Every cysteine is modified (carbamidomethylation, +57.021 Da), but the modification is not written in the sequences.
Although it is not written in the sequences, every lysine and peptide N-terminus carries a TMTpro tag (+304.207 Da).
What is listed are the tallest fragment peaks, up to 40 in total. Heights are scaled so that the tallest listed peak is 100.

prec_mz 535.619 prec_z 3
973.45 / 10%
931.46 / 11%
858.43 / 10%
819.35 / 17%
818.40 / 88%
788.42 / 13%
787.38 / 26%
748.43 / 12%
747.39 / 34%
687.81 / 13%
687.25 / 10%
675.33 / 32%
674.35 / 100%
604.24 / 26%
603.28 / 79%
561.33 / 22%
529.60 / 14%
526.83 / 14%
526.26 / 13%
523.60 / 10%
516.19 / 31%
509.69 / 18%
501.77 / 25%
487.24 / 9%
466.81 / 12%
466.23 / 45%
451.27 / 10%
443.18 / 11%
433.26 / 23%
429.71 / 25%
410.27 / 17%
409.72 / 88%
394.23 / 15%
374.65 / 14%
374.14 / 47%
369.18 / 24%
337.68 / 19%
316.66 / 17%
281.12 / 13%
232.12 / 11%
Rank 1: QQADALASFHGR
Conf.: confident, 99%
Modifications: only the fixed ones
Chemical formula: C63[13C]7H110N20[15N]2O21
Bond coverage: 10 of 11
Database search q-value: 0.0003
Protein match: Amino acid ABC transporter substrate-binding protein (KY5_4971, A0A291QE60)
Measured neutral mass: 1603.835 Da
Fragment annotation:
y(2)+	232.12
y(3)+	369.18
y(4)+	516.19
y(5)+	603.28
y(6)+	674.35
y(6)++	337.68
y(7)+	787.38
y(7)++	394.23
y(8)+	858.43
y(8)++	429.71
y(9)+	973.45
y(9)++	487.24
b(1)+	433.26
b(2)+	561.33
b(4)+	747.39
b(4)++	374.14
b(5)+	818.40
b(5)++	409.72
b(6)+	931.46
b(6)++	466.23
b(7)++	501.77
b(10)++	687.81
p-H2O+++	529.60
y(5)+ 13C	604.24
y(6)+ 13C	675.33
b(4)+ 13C	748.43
y(7)+ 13C	788.42
b(5)+ 13C	819.35

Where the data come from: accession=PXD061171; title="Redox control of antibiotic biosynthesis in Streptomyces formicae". The sample material stems from Streptomyces formicae. The sample: material: whole-cell biomass; medium: SFM agar; time: 5 days growth. Protease for the digest: trypsin. Precursors were fragmented using CID; instrument: Orbitrap Eclipse. Expect fragment mass errors of up to 0.5 m/z.